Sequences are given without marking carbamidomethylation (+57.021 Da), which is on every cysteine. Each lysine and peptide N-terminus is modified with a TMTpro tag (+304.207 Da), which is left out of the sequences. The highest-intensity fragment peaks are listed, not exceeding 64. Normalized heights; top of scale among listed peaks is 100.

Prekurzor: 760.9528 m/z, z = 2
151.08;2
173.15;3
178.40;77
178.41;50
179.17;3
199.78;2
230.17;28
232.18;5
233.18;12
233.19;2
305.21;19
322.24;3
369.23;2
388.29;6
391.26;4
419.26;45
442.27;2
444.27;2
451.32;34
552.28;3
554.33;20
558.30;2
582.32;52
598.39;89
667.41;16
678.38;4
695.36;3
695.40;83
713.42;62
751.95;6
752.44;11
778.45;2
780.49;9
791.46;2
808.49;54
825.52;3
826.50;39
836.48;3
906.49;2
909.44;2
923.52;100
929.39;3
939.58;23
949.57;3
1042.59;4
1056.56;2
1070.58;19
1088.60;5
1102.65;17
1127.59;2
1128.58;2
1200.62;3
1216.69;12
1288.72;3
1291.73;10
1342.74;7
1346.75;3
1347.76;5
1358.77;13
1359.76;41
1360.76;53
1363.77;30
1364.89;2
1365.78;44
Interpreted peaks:
mz,ion
451.32,y1
598.39,y2
713.42,y3
826.50,y4
939.58,y5
1102.65,y6
419.26,b1
582.32,b2
695.40,b3
808.49,b4
923.52,b5
1070.58,b6
678.38,b3-NH3
791.46,b4-NH3
906.49,b5-NH3
391.26,a1
554.33,a2
667.41,a3
780.49,a4
1042.59,a6
751.95,prec-H2O²⁺
752.44,prec-NH3²⁺
305.21,intact tag
Peptide candidates:
1. NYLIDFK (confidence 99%)
Mods: only the fixed ones
Molecular formula: C60[13C]14H115N11[15N]4O18
Theoretical neutral mass: 1519.8896 Da
Matched intensity: 61%
Taxon: Homo sapiens

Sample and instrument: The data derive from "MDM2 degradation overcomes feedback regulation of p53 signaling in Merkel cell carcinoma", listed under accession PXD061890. Taxonomy: Homo sapiens. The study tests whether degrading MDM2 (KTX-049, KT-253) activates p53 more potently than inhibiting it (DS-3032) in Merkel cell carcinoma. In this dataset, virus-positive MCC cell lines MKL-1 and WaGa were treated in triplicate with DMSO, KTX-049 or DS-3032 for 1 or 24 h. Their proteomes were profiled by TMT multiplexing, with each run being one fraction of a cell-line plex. The protease here was trypsin. Spectra were acquired by HCD fragmentation; the instrument was Orbitrap Fusion Lumos.